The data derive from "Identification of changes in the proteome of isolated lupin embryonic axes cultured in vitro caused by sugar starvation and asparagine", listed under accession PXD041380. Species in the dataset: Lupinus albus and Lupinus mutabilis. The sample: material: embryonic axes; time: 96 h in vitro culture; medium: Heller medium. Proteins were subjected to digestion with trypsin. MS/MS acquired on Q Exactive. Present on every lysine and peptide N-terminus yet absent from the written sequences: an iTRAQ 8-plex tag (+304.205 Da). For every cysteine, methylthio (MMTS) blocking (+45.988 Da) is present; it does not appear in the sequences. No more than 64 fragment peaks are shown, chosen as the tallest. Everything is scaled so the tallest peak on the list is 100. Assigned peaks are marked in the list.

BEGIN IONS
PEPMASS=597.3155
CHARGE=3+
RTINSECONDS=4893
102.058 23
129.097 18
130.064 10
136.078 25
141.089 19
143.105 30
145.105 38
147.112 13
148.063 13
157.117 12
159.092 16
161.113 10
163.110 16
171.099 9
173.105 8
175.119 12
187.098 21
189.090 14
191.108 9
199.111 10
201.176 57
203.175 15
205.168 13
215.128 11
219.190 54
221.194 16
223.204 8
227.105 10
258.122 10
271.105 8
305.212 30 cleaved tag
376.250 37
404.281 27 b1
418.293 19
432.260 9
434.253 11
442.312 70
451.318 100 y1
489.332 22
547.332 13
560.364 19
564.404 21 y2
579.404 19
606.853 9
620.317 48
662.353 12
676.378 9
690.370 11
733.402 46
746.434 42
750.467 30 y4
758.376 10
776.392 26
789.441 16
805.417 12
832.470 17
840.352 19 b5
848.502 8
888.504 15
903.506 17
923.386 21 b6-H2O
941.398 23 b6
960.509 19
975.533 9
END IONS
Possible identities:
1) VCGDDTVGELK, 99%
Chemical formula: C61[13C]14H128N18[15N]2O25S2
Monoisotopic mass: 1788.9211 Da
Explained intensity: 20%
Backbone bonds with an ion: 6 of 10
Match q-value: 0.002
Source protein: protein-serine/threonine phosphatase (LLUT_LOCUS26111, A0AAV1XT77)
Protein positions: 25-35